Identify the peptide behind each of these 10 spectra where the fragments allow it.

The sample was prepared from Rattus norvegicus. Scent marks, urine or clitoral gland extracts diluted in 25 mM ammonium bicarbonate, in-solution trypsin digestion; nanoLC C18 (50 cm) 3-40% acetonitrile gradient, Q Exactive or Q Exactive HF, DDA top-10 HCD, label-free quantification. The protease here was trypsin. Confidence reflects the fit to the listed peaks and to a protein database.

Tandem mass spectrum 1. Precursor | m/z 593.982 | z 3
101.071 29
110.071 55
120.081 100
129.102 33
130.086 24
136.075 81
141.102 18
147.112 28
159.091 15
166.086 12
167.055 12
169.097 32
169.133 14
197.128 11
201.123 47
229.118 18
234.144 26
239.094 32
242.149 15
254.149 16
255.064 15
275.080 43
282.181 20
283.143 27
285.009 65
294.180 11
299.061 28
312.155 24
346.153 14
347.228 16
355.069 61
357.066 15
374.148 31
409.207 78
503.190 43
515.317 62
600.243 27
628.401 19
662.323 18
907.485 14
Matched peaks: 147.112 = y1 +K | 234.144 = y2 +S | 347.228 = y3 +L | 515.317 = y5 +PA | 628.401 = y6 +L | 275.080 = b2 +(cam)-C(cam)G | 374.148 = b3 +V | 503.190 = b4 +E | 600.243 = b5 +P | 129.102 = y1-H2O | 130.086 = y1-NH3 | 201.123 = y4-NH3(2+) | 346.153 = a3 | 282.181 = internal-LPA | 294.180 = internal-PPV | 312.155 = internal-PVD | 409.207 = internal-PPVD | 101.071 = imm(Q)
Proposed peptide: (cam)-C(cam)GVEPPVDIQLPALSK
ID confidence: medium

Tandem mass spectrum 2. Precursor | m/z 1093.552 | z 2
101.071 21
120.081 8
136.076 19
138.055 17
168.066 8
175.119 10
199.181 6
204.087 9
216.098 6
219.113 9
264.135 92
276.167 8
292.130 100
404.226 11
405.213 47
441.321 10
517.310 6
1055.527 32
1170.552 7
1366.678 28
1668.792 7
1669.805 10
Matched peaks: 175.119 = y1 +R | 276.167 = y2 +T | 404.226 = y3 +Q | 517.310 = y4 +I | 1055.527 = y9 | 1170.552 = y10 +D | 1366.678 = y12 +PV | 1668.792 = y15 +SNT | 292.130 = b2 +(cam)-AY | 405.213 = b3 +L | 101.071 = a1 | 264.135 = a2 | 216.098 = internal-NT | 120.081 = imm(F) | 136.076 = imm(Y) | 1669.805 = y15 iso1
Proposed peptide: (cam)-AYLISNTPVDGGFNYIQTR
ID confidence: medium

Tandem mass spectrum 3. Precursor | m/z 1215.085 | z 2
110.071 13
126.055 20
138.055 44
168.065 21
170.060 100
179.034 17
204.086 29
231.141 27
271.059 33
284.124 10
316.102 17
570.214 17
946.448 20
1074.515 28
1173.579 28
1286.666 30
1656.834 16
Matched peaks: 946.448 = y8 | 1074.515 = y9 +Q | 1173.579 = y10 +V | 1286.666 = y11 +L | 1656.834 = y14 +EQL | 570.214 = b6-NH3
Proposed peptide: SGEANQWEQLLVQATEENLNR
ID confidence: fairly high
Chemical formula: C102H161N31O38
Calculated mass: 2428.1619 Da
Protein: Inter alpha-trypsin inhibitor, heavy chain 4 (Itih4, F7EYF5)
Location: 316-336

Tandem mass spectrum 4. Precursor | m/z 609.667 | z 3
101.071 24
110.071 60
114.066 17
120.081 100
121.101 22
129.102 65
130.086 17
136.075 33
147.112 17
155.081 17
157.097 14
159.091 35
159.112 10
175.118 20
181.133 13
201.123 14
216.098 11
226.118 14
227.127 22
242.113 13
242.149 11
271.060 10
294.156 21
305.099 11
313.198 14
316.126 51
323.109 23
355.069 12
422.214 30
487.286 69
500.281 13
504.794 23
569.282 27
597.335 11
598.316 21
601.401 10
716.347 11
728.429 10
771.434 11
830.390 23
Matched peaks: 147.112 = y1 +K | 487.286 = y5 | 728.429 = y7 +IQ | 157.097 = b1 +(cam)-V | 294.156 = b2 +H | 422.214 = b3 +Q | 569.282 = b4 +F | 716.347 = b5 +F | 830.390 = b6 +N | 130.086 = y1-NH3 | 597.335 = y6-H2O | 598.316 = y6-NH3 | 129.102 = a1 | 155.081 = internal-PG | 226.118 = internal-QP | 242.113 = internal-PGS | 242.149 = internal-IQ | 101.071 = imm(Q) | 110.071 = imm(H) | 120.081 = imm(F)
Proposed peptide: (cam)-VHQFFNVGLIQPGSVK
ID confidence: medium
Other contenders: VH(cam)QFFNVGLIQPGSVK [very low]
Protein: Complement C3 (C3, P01026)
Location: 1463-1478

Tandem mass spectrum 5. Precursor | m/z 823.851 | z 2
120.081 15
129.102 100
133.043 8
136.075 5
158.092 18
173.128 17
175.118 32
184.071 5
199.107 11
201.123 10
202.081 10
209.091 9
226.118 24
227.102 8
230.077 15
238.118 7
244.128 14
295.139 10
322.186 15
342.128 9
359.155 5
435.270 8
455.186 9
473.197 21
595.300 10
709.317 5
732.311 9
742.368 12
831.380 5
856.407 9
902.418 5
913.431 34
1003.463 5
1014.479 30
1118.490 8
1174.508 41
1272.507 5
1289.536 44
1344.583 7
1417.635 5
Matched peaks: 175.118 = y1 +R | 322.186 = y2 +F | 435.270 = y3 +L | 595.300 = y4 +C(cam) | 742.368 = y5 +F | 856.407 = y6 +N | 913.431 = y7 +G | 1014.479 = y8 +T | 1174.508 = y9 +C(cam) | 1289.536 = y10 +D | 1417.635 = y11 +K | 709.317 = y11(2+) | 230.077 = b2 +(cam)-GD | 473.197 = b4 +KD | 158.092 = y1-NH3 | 1272.507 = y10-NH3 | 455.186 = b4-H2O | 202.081 = a2 | 244.128 = internal-DK | 359.155 = internal-DKD | 120.081 = imm(F) | 133.043 = imm(C(cam))
Proposed peptide: (cam)-GDKDC(cam)TGNFC(cam)LFR
ID confidence: medium

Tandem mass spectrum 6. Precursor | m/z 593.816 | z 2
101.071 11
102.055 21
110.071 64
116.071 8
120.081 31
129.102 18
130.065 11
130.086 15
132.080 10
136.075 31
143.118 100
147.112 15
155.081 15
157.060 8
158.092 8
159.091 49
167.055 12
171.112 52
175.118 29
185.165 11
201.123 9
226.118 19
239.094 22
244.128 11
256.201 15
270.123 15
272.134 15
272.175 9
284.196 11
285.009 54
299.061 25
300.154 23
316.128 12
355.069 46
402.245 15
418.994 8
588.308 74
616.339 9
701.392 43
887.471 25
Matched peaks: 402.245 = y3 +IRN | 701.392 = y6 +VAE | 887.471 = y7 +W | 171.112 = b2 +GL | 300.154 = b3 +E | 272.134 = y2-NH3 | 143.118 = a2 | 102.055 = imm(E) | 159.091 = imm(W)
Proposed peptide: GLEWVAEIRN
ID confidence: low

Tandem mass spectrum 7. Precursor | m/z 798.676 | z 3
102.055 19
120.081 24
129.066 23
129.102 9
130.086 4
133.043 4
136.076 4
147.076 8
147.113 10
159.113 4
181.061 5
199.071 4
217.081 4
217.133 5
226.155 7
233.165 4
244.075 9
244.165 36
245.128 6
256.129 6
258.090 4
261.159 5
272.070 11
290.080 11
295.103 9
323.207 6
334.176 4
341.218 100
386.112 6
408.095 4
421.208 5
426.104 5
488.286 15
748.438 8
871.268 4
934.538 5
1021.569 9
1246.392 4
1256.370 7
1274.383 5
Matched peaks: 147.113 = y1 +K | 244.165 = y2 +P | 341.218 = y3 +P | 488.286 = y4 +F | 748.438 = y6 +FI | 934.538 = y8 +SV | 1021.569 = y9 +S | 426.104 = b3 +E(na)C(cam)N | 1274.383 = b11 | 129.102 = y1-H2O | 130.086 = y1-NH3 | 226.155 = y2-H2O | 323.207 = y3-H2O | 408.095 = b3-H2O | 1256.370 = b11-H2O | 1246.392 = a11 | 199.071 = internal-SE-H2O | 217.081 = internal-SE | 217.133 = internal-FP-CO | 233.165 = internal-FI-CO | 245.128 = internal-FP | 258.090 = internal-PC(cam) | 261.159 = internal-FI | 334.176 = internal-SVF | 421.208 = internal-SSVF | 102.055 = imm(E) | 120.081 = imm(F) | 133.043 = imm(C(cam))
Proposed peptide: EC(cam)NPC(cam)GC(cam)TGSEVSSVFIFPPK with a sodium ion in place of a proton (+21.982 Da); the site is not settled
ID confidence: low

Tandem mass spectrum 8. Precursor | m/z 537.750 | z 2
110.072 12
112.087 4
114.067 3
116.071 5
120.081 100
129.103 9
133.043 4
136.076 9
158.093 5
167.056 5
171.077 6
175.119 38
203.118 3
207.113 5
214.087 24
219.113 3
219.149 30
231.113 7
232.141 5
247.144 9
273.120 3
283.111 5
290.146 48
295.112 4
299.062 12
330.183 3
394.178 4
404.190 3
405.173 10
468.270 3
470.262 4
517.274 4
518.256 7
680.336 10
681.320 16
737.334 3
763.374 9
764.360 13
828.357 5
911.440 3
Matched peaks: 175.119 = y1 +R | 290.146 = y2 +D | 405.173 = y3 +N(deam) | 518.256 = y4 +L | 681.320 = y5 +Y | 828.357 = y6 +M(ox) | 247.144 = b2 +VF | 394.178 = b3 +M(ox) | 158.093 = y1-NH3 | 273.120 = y2-NH3 | 764.360 = y6-CH4SO | 330.183 = b3-CH4SO | 219.149 = a2 | 295.112 = internal-FM(ox) | 112.087 = imm(R-NH3) | 120.081 = imm(F) | 136.076 = imm(Y)
Proposed peptide: VFM(ox)YLN(deam)DR
ID confidence: high
Chemical formula: C48H71N11O15S
Calculated mass: 1073.4852 Da

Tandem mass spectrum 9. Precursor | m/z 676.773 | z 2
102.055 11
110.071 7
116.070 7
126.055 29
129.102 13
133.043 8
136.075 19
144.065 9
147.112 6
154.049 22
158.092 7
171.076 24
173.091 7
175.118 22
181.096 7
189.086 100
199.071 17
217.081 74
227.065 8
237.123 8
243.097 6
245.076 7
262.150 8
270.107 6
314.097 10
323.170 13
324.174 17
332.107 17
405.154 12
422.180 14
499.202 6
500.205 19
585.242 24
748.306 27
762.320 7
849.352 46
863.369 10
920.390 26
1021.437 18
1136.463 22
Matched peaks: 175.118 = y1 +R | 762.320 = y5 | 863.369 = y6 +T | 920.390 = y7 +G | 1021.437 = y8 +T | 1136.463 = y9 +D | 217.081 = b2 +TD | 332.107 = b3 +D | 158.092 = y1-NH3 | 199.071 = b2-H2O | 314.097 = b3-H2O | 189.086 = a2 | 133.043 = imm(C(cam)) | 136.075 = imm(Y)
Proposed peptide: TDDTGTYYC(cam)TR
ID confidence: high
Chemical formula: C55H81N15O23S
Calculated mass: 1351.5350 Da

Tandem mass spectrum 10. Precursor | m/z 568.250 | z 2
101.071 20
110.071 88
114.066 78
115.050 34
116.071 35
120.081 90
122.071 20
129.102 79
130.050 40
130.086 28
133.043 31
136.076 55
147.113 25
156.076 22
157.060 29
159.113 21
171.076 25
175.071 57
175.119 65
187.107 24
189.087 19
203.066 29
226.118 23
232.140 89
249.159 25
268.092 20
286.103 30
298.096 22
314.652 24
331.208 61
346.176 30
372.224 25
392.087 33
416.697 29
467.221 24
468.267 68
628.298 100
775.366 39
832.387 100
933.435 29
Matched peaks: 175.119 = y1 +R | 232.140 = y2 +G | 331.208 = y3 +V | 468.267 = y4 +H | 628.298 = y5 +C(cam) | 314.652 = y5(2+) | 775.366 = y6 +F | 832.387 = y7 +G | 416.697 = y7(2+) | 933.435 = y8 +T | 467.221 = y8(2+) | 203.066 = b2 +DS | 286.103 = b3-H2O | 175.071 = a2 | 171.076 = internal-ST-H2O | 189.087 = internal-ST | 298.096 = internal-C(cam)H | 110.071 = imm(H) | 120.081 = imm(F) | 133.043 = imm(C(cam))
Proposed peptide: DSTGFC(cam)HVGR
ID confidence: high
Chemical formula: C46H70N16O16S
Calculated mass: 1134.4876 Da